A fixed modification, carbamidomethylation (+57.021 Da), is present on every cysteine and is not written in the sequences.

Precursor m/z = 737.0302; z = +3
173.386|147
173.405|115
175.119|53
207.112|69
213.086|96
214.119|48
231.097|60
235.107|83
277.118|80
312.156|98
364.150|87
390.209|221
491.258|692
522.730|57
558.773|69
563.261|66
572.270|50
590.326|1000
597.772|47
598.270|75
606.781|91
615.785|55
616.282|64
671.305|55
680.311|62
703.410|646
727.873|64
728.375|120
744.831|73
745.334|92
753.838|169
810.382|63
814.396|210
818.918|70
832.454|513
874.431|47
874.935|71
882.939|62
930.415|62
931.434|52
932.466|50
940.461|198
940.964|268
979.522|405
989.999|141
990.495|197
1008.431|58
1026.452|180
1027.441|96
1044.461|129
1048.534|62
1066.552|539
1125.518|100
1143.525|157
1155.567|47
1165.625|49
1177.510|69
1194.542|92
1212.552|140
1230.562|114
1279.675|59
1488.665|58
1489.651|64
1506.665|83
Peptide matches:
* ETVDQNDKNVSFEIVTSQR (confidence 0.99)
Mods: none
Error: +1.3 ppm
Bonds covered: 14 of 18
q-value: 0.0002
Source protein: Uncharacterized protein (FEAC_19770, A0A0D8FVH6)
Location: 70-88
Protein's organism: Ferrimicrobium acidiphilum
Measured neutral mass: 2208.069 Da
Identified fragments: 175.119 (y1), 207.112 (int SF-28), 213.086 (b2-18), 214.119 (int NV), 231.097 (b2), 235.107 (int SF), 277.118 (int FE), 312.156 (b3-18), 364.150 (int SFE), 390.209 (y3), 491.258 (y4), 522.730 (b9^2+), 563.261 (b10-18^2+), 572.270 (b10^2+), 590.326 (y5), 606.781 (b11-18^2+), 615.785 (b11^2+), 616.282 (b11^2+ isotope), 680.311 (b12-18^2+), 703.410 (y6), 744.831 (b13-18^2+), 745.334 (b13-17^2+), 753.838 (b13^2+), 810.382 (b14^2+), 818.918 (y14^2+), 832.454 (y7), 874.431 (y15-17^2+), 874.935 (y15-17^2+ isotope), 882.939 (y15^2+), 930.415 (b8), 940.461 (y16^2+), 940.964 (y16^2+ isotope), 979.522 (y8), 989.999 (y17^2+), 990.495 (y17^2+ isotope), 1026.452 (b9-18), 1027.441 (b9-17), 1044.461 (b9), 1048.534 (y9-18), 1066.552 (y9), 1125.518 (b10-18), 1143.525 (b10), 1165.625 (y10), 1212.552 (b11-18), 1230.562 (b11), 1279.675 (y11), 1488.665 (b13-18), 1489.651 (b13-17), 1506.665 (b13)

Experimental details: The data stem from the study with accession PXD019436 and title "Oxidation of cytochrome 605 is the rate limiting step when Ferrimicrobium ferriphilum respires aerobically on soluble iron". Origin (species): Ferrimicrobium acidiphilum DSM 19497. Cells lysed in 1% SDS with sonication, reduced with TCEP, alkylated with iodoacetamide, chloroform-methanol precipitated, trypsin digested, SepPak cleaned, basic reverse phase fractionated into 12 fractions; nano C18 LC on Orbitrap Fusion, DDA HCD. Sample conditions: run type: fraction series; strain: DSM 19497; material: cells; fraction: basic reverse phase fraction 07. Protease used: trypsin. Peptides were fragmented with HCD and the spectra were recorded on Orbitrap Fusion.